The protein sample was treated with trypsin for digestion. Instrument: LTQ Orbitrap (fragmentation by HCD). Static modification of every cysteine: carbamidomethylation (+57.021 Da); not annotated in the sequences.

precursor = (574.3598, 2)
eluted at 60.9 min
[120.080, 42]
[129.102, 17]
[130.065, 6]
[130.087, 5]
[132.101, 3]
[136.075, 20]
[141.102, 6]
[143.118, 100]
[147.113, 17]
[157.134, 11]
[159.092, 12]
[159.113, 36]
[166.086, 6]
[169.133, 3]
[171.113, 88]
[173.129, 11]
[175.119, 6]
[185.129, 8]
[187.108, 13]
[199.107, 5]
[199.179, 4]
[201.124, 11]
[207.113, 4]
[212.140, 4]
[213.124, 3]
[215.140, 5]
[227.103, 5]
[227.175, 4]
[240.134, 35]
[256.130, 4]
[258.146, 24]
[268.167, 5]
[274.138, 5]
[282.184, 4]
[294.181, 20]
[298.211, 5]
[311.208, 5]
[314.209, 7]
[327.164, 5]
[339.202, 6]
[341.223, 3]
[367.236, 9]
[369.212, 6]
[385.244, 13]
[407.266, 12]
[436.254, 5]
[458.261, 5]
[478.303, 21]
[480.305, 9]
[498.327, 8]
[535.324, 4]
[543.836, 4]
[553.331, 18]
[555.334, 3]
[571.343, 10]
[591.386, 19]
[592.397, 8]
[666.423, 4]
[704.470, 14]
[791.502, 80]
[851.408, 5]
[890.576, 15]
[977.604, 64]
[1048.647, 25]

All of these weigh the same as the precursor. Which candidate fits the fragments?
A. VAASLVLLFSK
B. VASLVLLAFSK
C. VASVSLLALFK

Select C (VASVSLLALFK). Tally of matched b and y ions: 4 for A, 6 for B and 12 for C.

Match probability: 99%
Peaks accounted for: {"143.118": "a2", "171.113": "b2", "791.502": "y7", "977.604": "y9", "120.080": "immonium F", "159.113": "internal SV-CO", "240.134": "b3-H2O", "1048.647": "y10", "258.146": "b3", "478.303": "y4", "294.181": "y2", "591.386": "y5", "129.102": "y1-H2O", "147.113": "y1", "890.576": "y8", "704.470": "y6", "385.244": "internal SLLA", "187.108": "internal SV", "407.266": "y3", "201.124": "internal SL", "157.134": "internal LA-CO", "173.129": "internal SL-CO", "480.305": "y9-H2O++", "185.129": "internal LA", "314.209": "internal SLL", "339.202": "b4-H2O", "274.138": "internal SVS", "130.087": "y1-NH3", "298.211": "internal LLA", "256.130": "internal SVS-H2O", "227.175": "internal LL", "199.179": "internal LL-CO"}